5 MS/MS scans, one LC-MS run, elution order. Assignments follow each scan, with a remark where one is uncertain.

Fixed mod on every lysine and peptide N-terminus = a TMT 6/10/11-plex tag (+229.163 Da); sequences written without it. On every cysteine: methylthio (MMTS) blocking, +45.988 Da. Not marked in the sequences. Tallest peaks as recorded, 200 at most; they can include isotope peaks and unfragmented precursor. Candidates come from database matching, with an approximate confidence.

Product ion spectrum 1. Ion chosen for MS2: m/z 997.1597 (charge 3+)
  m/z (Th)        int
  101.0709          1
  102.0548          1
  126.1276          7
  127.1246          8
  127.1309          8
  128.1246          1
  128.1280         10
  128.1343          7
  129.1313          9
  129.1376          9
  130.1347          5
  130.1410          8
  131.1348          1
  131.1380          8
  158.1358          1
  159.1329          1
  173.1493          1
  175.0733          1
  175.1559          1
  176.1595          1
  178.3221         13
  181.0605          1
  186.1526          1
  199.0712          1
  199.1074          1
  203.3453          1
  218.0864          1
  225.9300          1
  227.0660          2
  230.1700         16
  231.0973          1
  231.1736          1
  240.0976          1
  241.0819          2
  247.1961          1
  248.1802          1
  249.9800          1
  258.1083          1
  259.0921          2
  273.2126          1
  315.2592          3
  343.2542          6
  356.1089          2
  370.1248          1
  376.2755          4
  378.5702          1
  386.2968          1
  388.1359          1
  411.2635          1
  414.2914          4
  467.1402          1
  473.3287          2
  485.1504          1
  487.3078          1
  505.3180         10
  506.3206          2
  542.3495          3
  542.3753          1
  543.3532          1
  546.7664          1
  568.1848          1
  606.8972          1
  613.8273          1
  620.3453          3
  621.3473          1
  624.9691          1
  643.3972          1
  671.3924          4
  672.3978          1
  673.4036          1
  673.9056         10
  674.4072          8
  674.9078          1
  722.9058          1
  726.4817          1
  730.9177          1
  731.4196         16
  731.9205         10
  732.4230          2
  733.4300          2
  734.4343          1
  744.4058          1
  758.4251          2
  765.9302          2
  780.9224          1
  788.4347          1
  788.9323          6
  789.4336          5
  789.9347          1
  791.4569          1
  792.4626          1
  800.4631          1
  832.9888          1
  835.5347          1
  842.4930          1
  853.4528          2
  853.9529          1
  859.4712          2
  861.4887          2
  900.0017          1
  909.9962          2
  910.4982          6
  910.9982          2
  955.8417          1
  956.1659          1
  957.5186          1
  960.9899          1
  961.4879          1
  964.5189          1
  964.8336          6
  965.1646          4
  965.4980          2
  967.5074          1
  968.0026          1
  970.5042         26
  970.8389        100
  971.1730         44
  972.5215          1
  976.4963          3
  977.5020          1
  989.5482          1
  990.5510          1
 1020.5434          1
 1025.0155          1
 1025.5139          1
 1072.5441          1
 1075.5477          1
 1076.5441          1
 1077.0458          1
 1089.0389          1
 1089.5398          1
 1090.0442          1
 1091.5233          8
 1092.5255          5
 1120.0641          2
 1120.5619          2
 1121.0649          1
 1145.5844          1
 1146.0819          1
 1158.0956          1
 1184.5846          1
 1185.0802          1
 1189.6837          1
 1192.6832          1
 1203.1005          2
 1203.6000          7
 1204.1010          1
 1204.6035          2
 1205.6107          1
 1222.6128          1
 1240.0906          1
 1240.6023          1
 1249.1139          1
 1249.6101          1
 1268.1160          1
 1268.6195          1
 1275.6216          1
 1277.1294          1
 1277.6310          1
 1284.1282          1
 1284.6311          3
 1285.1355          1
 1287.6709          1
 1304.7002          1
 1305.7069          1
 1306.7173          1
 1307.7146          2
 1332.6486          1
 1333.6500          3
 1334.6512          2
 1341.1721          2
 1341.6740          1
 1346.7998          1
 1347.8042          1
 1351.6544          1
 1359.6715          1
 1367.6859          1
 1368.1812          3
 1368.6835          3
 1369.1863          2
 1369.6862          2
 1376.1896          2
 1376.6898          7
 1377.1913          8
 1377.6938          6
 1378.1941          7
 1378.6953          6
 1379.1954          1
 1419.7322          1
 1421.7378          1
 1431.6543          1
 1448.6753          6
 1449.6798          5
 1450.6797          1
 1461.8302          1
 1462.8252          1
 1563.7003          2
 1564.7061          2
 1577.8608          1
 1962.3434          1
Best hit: LAQEST[+79.9663]MDVEN[+0.9840]DKQQLDEK (confidence 90%)
Theoretical neutral mass: 2988.4607 Da
Mass error: -1.2 ppm
Bonds covered: 15 of 18
Protein's organism: Mus musculus
What each peak is: y8 2+ 731.4196; cleaved tag 230.1700; y8 2+ isotope 731.9205; y7 2+ 673.9056; reporter ion 128.1280; y2 505.3180; reporter ion 129.1313; reporter ion 129.1376; reporter ion 127.1246; reporter ion 127.1309; y7 2+ isotope 674.4072; reporter ion 131.1380; reporter ion 130.1410; reporter ion 128.1343; reporter ion 126.1276; b1 343.2542; y9 2+ 788.9323; y9 2+ isotope 789.4336; reporter ion 130.1347; y1 376.2755; b4 671.3924; b2 414.2914; b3 542.3495; a1 315.2592; y3 620.3453; y4 733.4300; y2 isotope 506.3206; y5 861.4887; y10 2+ 853.4528; y8 2+ 2nd isotope 732.4230; b5 758.4251; y7 2+ 2nd isotope 674.9078; y6 989.5482; y8-NH3 2+ 722.9058; y8 1461.8302; y2-H2O 487.3078; y9 2+ 2nd isotope 789.9347; a4 643.3972; y4 isotope 734.4343; cleaved tag isotope 231.1736; y8 isotope 1462.8252; y7 1346.7998; reporter ion 128.1246; y3 isotope 621.3473; y6 isotope 990.5510; y10 2+ isotope 853.9529; a2 386.2968; imm(E) 102.0548; b3 isotope 543.3532; y6-NH3 972.5215; y7 isotope 1347.8042; b4 isotope 672.3978; reporter ion 131.1348; imm(Q) 101.0709

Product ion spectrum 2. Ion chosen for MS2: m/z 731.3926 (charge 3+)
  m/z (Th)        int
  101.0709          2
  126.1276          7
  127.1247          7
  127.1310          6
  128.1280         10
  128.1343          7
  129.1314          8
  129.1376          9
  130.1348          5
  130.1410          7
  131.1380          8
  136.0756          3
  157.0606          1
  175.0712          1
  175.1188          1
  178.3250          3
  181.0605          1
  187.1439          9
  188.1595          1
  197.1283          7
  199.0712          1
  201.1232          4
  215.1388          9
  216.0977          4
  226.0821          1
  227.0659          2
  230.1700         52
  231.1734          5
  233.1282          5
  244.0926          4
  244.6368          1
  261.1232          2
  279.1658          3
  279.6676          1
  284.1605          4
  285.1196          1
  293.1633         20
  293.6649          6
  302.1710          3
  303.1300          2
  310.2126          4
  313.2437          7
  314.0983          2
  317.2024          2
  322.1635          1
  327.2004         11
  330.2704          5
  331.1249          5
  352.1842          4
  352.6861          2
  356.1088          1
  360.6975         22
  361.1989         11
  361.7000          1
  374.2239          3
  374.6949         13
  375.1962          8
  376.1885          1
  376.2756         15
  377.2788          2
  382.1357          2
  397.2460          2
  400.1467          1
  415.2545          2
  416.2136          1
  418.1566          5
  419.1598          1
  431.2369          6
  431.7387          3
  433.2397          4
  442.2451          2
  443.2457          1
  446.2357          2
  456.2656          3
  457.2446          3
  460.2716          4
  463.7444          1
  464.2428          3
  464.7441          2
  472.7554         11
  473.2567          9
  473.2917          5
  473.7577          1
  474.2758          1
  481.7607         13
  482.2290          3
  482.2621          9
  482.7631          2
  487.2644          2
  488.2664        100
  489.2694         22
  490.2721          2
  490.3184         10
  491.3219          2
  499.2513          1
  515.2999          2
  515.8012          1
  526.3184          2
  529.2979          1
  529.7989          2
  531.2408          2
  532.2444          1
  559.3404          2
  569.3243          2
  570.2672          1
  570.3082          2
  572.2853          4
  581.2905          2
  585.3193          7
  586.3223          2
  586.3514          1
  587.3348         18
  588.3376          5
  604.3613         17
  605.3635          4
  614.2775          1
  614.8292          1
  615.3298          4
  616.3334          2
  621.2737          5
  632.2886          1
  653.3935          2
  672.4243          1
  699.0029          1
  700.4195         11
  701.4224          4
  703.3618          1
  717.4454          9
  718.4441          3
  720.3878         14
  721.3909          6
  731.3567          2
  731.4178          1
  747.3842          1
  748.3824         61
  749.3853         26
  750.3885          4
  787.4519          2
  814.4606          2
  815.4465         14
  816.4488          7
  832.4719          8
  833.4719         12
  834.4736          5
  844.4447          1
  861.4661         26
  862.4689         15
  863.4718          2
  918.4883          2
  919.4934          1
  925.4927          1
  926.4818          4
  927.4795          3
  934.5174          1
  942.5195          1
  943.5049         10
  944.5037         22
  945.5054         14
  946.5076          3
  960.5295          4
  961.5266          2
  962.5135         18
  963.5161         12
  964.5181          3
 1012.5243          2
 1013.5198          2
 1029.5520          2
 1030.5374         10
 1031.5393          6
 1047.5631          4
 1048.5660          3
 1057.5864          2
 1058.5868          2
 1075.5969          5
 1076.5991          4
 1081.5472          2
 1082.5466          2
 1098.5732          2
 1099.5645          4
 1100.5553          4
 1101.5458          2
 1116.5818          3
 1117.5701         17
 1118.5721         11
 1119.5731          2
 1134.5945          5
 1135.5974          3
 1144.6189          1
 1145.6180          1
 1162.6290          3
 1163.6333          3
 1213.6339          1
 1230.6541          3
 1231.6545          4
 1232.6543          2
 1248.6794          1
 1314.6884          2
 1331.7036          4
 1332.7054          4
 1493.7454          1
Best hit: none found

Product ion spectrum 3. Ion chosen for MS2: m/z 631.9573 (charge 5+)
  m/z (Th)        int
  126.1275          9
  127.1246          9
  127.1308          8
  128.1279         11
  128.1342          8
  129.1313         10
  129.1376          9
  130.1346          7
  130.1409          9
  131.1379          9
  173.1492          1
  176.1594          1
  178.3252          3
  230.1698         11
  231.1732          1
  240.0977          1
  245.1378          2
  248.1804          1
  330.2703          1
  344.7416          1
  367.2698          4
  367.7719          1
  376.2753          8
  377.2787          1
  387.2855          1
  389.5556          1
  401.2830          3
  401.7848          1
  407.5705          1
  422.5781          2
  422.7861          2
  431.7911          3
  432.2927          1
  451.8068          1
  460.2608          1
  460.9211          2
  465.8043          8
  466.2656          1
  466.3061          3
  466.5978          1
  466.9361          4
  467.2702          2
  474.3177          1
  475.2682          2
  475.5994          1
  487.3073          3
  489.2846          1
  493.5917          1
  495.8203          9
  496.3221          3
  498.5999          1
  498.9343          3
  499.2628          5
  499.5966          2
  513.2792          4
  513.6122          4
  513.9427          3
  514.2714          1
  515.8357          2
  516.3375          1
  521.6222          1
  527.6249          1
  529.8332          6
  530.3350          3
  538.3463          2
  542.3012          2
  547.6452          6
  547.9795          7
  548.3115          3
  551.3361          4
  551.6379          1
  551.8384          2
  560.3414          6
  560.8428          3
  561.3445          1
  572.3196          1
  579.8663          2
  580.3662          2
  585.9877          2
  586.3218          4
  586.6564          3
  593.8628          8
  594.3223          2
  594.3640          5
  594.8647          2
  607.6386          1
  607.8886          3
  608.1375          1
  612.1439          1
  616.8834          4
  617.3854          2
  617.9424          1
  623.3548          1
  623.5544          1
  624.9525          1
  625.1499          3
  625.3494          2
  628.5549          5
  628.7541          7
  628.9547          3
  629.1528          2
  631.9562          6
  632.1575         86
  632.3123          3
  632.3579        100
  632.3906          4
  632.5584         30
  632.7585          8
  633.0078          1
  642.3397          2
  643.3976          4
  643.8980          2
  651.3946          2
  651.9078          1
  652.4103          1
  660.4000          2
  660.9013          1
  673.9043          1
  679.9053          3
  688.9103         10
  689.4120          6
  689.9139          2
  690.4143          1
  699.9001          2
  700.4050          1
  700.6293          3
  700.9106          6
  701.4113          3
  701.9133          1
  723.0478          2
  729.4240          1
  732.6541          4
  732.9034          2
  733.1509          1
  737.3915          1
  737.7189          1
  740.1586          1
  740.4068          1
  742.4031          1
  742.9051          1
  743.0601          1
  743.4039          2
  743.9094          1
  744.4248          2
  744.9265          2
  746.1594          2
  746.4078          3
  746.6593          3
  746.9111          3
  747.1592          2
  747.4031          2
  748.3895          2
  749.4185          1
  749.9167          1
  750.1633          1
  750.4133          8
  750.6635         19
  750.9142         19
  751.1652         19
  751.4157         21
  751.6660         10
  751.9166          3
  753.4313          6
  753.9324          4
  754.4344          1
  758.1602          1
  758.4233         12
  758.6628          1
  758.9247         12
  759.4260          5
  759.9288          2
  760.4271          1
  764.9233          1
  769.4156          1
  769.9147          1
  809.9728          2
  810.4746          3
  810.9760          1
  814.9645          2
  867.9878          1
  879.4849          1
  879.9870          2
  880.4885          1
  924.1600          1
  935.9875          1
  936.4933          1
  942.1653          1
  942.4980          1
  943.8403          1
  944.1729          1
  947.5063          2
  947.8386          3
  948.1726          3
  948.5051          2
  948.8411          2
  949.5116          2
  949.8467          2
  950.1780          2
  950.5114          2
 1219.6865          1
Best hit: unassigned

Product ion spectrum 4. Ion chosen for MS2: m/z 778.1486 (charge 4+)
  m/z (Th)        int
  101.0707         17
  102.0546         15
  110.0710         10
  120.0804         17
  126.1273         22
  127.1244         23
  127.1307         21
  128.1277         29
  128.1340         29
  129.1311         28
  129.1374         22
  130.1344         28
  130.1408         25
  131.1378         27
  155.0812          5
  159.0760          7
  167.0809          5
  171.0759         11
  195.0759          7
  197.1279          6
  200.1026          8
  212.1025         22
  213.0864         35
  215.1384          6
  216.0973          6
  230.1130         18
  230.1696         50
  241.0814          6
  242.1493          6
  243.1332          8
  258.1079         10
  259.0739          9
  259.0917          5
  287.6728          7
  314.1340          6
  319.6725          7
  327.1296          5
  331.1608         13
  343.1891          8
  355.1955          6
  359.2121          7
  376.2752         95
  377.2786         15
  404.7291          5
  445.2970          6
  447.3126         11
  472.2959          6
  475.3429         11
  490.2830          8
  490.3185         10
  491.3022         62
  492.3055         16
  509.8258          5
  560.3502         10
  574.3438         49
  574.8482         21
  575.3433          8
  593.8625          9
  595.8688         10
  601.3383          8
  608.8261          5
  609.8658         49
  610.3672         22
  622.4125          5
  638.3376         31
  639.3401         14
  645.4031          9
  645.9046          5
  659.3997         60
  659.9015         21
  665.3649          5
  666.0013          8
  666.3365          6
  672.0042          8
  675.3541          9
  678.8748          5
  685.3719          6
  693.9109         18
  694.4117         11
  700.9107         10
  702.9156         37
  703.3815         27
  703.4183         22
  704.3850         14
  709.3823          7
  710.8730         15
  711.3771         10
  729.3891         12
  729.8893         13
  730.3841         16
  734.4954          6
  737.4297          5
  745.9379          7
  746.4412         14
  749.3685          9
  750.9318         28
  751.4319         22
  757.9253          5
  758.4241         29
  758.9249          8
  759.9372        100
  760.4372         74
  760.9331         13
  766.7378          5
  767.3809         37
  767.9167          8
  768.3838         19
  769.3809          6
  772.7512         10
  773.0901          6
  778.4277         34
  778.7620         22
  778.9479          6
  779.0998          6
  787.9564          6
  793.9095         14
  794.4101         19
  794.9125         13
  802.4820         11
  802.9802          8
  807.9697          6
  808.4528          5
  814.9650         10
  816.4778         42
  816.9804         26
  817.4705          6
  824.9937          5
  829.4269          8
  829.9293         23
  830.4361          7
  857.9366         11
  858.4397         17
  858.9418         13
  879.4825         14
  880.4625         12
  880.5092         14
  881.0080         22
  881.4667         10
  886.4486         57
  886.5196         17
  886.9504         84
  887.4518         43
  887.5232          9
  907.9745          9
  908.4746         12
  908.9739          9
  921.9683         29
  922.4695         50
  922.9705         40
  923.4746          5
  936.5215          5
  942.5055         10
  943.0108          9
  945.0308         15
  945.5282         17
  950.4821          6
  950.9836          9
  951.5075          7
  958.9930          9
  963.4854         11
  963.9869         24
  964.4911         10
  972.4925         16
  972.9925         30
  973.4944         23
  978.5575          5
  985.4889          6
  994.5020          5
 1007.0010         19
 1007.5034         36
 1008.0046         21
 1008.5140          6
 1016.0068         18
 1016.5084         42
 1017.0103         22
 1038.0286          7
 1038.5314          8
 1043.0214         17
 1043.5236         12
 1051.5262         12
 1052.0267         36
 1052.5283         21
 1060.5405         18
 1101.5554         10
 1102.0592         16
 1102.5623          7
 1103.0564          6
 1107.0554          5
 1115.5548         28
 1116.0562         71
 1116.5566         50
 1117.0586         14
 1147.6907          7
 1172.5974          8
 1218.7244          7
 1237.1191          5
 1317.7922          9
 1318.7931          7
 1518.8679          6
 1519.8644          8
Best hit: ELEEISERLEEAGGATSAQIEM[+15.9949]N[+0.9840]K (confidence 85%) / something unlisted (confidence 15%)
Theoretical neutral mass: 3108.5538 Da
Mass error: +3.7 ppm
Bonds covered: 18 of 23
What each peak is: y1 376.2752; b14 2+ isotope 886.9504; b19 2+ isotope 1116.0562; y2 491.3022; b14 2+ 886.4486; b19 2+ 2nd isotope 1116.5566; b15 2+ isotope 922.4695; cleaved tag 230.1696; y3-CH4SO 574.3438; b14 2+ 2nd isotope 887.4518; b17 2+ isotope 1016.5084; b15 2+ 2nd isotope 922.9705; y4 767.3809; b17-H2O 2+ isotope 1007.5034; y3 638.3376; b16 2+ isotope 972.9925; b15 2+ 921.9683; reporter ion 128.1340; reporter ion 128.1277; b19 2+ 1115.5548; reporter ion 130.1344; reporter ion 129.1311; y4-CH4SO 703.3815; reporter ion 131.1378; reporter ion 130.1408; b16-NH3 2+ 963.9869; b16 2+ 2nd isotope 973.4944; reporter ion 127.1244; b17 2+ 2nd isotope 1017.0103; reporter ion 129.1374; reporter ion 126.1273; int(GAT-H2O) 212.1025; reporter ion 127.1307; b17-H2O 2+ 2nd isotope 1008.0046; b11 2+ isotope 794.4101; y4 isotope 768.3838; b17-H2O 2+ 1007.0010; int(GAT) 230.1130; b17 2+ 1016.0068; b18-NH3 2+ 1043.0214; imm(Q) 101.0707; b13 2+ isotope 858.4397; y2 isotope 492.3055; b4 730.3841; b16 2+ 972.4925; y1 isotope 377.2786; imm(E) 102.0546; y3 isotope 639.3401; b11 2+ 793.9095; b19 2+ 3rd isotope 1117.0586; y4-CH4SO isotope 704.3850; b13 2+ 2nd isotope 858.9418; b11 2+ 2nd isotope 794.9125; int(ATSA) 331.1608; b10 2+ isotope 729.8893; y5 880.4625; b18 2+ 1051.5262; b10 2+ 729.3891; b18-NH3 2+ isotope 1043.5236; b16-H2O 2+ 963.4854; b13 2+ 857.9366; b16-NH3 2+ isotope 964.4911; int(EAG) 258.1079; y5 isotope 881.4667; y4-H2O 749.3685; b12 2+ 829.4269; y3-CH4SO isotope 575.3433; b3 601.3383; y3-CH4SO 2+ 287.6728; y3 2+ 319.6725; b1 359.2121; b17-H2O 2+ 3rd isotope 1008.5140; b2 472.2959; y4 2nd isotope 769.3809; b15 2+ 3rd isotope 923.4746

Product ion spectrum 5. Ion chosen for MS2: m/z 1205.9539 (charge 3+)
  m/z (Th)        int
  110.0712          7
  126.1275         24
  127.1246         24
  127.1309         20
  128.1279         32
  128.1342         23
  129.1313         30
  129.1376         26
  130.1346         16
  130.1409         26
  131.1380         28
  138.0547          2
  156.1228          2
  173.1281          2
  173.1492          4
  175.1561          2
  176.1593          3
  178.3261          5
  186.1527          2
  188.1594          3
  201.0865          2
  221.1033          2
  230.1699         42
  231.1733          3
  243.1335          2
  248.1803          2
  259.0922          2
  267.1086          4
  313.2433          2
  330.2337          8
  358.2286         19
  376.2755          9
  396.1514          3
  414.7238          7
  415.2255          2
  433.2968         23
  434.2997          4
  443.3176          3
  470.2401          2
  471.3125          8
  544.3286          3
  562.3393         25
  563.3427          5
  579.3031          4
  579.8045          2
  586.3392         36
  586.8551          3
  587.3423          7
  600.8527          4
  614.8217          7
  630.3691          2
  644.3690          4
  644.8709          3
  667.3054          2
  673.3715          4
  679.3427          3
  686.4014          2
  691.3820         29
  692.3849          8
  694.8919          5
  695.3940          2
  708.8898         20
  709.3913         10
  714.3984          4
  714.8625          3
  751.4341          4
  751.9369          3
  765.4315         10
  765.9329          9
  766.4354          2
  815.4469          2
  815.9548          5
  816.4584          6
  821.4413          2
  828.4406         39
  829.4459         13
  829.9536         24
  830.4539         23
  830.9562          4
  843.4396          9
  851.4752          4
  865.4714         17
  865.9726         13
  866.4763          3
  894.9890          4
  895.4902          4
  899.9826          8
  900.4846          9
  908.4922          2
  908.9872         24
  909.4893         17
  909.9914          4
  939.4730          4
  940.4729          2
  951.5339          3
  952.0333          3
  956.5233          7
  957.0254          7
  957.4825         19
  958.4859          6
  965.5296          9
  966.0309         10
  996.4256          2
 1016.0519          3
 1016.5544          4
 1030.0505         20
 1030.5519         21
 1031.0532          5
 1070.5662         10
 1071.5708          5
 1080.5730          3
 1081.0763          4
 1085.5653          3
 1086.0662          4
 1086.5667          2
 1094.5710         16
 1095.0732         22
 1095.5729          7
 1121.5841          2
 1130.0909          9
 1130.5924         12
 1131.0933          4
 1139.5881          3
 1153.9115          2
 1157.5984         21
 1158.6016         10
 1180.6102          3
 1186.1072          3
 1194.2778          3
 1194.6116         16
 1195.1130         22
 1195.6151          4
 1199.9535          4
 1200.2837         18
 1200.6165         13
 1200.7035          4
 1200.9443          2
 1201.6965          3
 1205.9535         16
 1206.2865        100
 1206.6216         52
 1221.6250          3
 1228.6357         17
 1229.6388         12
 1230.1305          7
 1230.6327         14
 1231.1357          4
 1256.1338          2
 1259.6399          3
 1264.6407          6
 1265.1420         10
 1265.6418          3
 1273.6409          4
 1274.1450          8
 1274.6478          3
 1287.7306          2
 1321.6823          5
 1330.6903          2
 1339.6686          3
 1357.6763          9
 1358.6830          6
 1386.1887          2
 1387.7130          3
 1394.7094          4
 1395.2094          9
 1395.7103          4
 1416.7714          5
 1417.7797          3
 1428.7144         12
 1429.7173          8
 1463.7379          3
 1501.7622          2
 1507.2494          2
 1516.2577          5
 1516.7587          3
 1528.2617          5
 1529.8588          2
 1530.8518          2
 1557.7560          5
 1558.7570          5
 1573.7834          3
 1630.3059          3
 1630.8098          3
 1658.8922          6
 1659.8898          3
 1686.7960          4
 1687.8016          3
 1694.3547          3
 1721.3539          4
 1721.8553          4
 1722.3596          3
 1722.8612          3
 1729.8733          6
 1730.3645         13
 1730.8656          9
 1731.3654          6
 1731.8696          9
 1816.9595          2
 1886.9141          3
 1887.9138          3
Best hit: QIDQEKSELQ[+0.9840]ASLEEAEASLEHEEGK (confidence 99%)
Theoretical neutral mass: 3614.8408 Da
Mass error: -0.3 ppm
Bonds covered: 25 of 25
Protein's organism: Mus musculus
What each peak is: cleaved tag 230.1699; y5 828.4406; b3 586.3392; reporter ion 128.1279; reporter ion 129.1313; y4 691.3820; reporter ion 131.1380; reporter ion 129.1376; reporter ion 130.1409; y3 562.3393; reporter ion 126.1275; b10 2+ 829.9536; reporter ion 127.1246; b12 2+ 908.9872; reporter ion 128.1342; y2 433.2968; b10 2+ isotope 830.4539; b17 2+ isotope 1195.1130; b15 2+ isotope 1095.0732; b14 2+ isotope 1030.5519; y8 1157.5984; reporter ion 127.1309; b8 2+ 708.8898; b14 2+ 1030.0505; b1 358.2286; y6 957.4825; prec-NH3 3+ 1200.2837; b12 2+ isotope 909.4893; y9 1228.6357; b11 2+ 865.4714; b15 2+ 1094.5710; prec 3+ 1205.9535; b17 2+ 1194.6116; reporter ion 130.1346; y9 2nd isotope 1230.6327; b11 2+ isotope 865.9726; prec-NH3 3+ isotope 1200.6165; y5 isotope 829.4459; y9 isotope 1229.6388; b16 2+ isotope 1130.5924; y11 1428.7144; b19-NH3 2+ 1265.1420; y7 1070.5662; y8 isotope 1158.6016; b8 2+ isotope 709.3913; b13 2+ isotope 966.0309; b9 2+ 765.4315; y1 376.2755; b9 2+ isotope 765.9329; b12-H2O 2+ isotope 900.4846; b13 2+ 965.5296; y10 1357.6763; b21 2+ isotope 1395.2094; b16 2+ 1130.0909; b5 843.4396; b2 471.3125; y4 isotope 692.3849; a1 330.2337; b12-H2O 2+ 899.9826; y11 isotope 1429.7173; b19 2+ isotope 1274.1450; b3 isotope 587.3423; b13-H2O 2+ 956.5233; b15 2+ 2nd isotope 1095.5729; b13-H2O 2+ isotope 957.0254; y5 2+ 414.7238; y9 2+ 614.8217; imm(H) 110.0712; y10 isotope 1358.6830; y6 isotope 958.4859; b10 1658.8922; b19-H2O 2+ 1264.6407; y3 isotope 563.3427; y12 1557.7560; b8 1416.7714; y12 isotope 1558.7570; y7 isotope 1071.5708; b14 2+ 2nd isotope 1031.0532; b20-NH3 2+ 1321.6823; b4 714.3984; y4-H2O 673.3715; prec-H2O 3+ 1199.9535; b10 2+ 2nd isotope 830.9562; b15-NH3 2+ 1086.0662; int(EH) 267.1086; b19 2+ 1273.6409; y13 1686.7960; y6-H2O 939.4730; b6 2+ 600.8527; b12 2+ 2nd isotope 909.9914; b17 2+ 2nd isotope 1195.6151; b16 2+ 2nd isotope 1131.0933; b21 2+ 2nd isotope 1395.7103; b6 1200.7035; y2 isotope 434.2997; b21 2+ 1394.7094; y8 2+ 579.3031; b7 2+ 644.3690; y13 isotope 1687.8016; b19-NH3 2+ isotope 1265.6418; a2 443.3176; y15 1886.9141; b8 isotope 1417.7797; b19 2+ 2nd isotope 1274.6478; b10 isotope 1659.8898; b11 2+ 2nd isotope 866.4763; int(EHE) 396.1514; b18-NH3 2+ 1221.6250; y3-H2O 544.3286; y10-H2O 1339.6686; y8-H2O 1139.5881; b7 2+ isotope 644.8709; y10 2+ 679.3427; cleaved tag isotope 231.1733; b17-NH3 2+ 1186.1072; b15-H2O 2+ 1085.5653; b6 isotope 1201.6965; y15 isotope 1887.9138; y11 2+ 714.8625; b21-NH3 2+ 1386.1887; b9 1529.8588; prec-NH3 3+ 2nd isotope 1200.9443; a5 815.4469; b10-NH3 2+ 821.4413; b16-NH3 2+ 1121.5841; b15-NH3 2+ isotope 1086.5667; y23-NH3 2+ 1507.2494; int(EE) 259.0922; y8 2+ isotope 579.8045; b9 isotope 1530.8518; int(Q[+0.9840]A) 201.0865; y6-H2O 2+ 470.2401; b7 1287.7306; b9 2+ 2nd isotope 766.4354; y5 2+ isotope 415.2255; int(EL) 243.1335; y6-H2O isotope 940.4729; a4 686.4014; b12 1816.9595

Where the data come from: Species of origin: Mus musculus. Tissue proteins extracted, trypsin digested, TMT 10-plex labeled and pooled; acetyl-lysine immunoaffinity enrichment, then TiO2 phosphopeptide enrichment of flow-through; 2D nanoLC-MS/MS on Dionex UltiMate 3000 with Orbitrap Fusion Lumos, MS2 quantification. Recorded for this sample: strain: C57BL/6J; material: quadriceps muscle; extract: TiO2 phosphopeptide enrichment (acetyl-lysine flow-through); sex: female; mixed groups: young, aged, aged + Corylin, pooled reference. The sample was digested using trypsin. Acquisition instrument: Orbitrap Fusion Lumos.